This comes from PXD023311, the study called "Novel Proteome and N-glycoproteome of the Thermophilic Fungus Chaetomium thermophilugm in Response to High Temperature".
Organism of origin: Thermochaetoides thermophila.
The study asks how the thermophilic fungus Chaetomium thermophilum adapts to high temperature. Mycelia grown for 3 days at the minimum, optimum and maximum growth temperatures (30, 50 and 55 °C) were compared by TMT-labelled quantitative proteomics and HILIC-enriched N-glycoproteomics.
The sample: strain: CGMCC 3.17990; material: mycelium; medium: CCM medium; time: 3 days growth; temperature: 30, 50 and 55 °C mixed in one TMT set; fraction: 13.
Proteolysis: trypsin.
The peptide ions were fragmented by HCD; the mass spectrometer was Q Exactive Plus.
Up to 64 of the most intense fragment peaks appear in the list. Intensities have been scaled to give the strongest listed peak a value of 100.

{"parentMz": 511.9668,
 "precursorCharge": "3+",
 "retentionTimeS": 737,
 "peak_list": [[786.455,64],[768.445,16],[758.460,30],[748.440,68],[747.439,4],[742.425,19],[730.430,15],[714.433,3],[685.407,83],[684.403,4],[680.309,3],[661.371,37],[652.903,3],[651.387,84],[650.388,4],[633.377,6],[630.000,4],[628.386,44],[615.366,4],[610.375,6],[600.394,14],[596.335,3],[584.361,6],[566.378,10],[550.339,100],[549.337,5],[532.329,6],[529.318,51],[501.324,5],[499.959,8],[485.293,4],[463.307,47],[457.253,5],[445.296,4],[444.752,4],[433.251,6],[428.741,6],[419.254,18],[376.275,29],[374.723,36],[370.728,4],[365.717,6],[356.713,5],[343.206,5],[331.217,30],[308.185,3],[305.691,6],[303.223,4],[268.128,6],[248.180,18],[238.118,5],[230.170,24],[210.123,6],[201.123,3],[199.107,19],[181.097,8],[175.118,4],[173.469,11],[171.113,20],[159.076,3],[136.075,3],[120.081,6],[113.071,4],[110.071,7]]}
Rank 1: [TMT6plex]-TPTVGTPTSSK[TMT6plex] - high
Calculated mass: 1532.8816 Da
Matched intensity: 77%
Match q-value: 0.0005
Protein match: non-specific serine/threonine protein kinase (CTHT_0073340, G0SHT9)
Residues: 1008-1018
Taxon: Chaetomium thermophilum
Residues whose order the peaks leave open: P2-T3
Assignments: int GT (159.08) | int PT-CO (171.11) | int PT-H2O (181.10) | int PT (199.11) | int TV (201.12) | tag ion (230.17) | a1 (303.22) | b1 (331.22) | y5-H2O 2+ (365.72) | y5 2+ (374.72) | y1 (376.28) | y7-H2O 2+ (444.75) | y2-H2O (445.30) | y2 (463.31) | a3 (501.32) | b3 (529.32) | y3-H2O (532.33) | y3 (550.34) | a4 (600.39) | b4-H2O (610.38) | b4 (628.39) | y4-H2O (633.38) | y4 (651.39) | b5 (685.41) | y5-H2O (730.43) | y5 (748.44) | a6 (758.46) | b6-H2O (768.45) | b6 (786.46)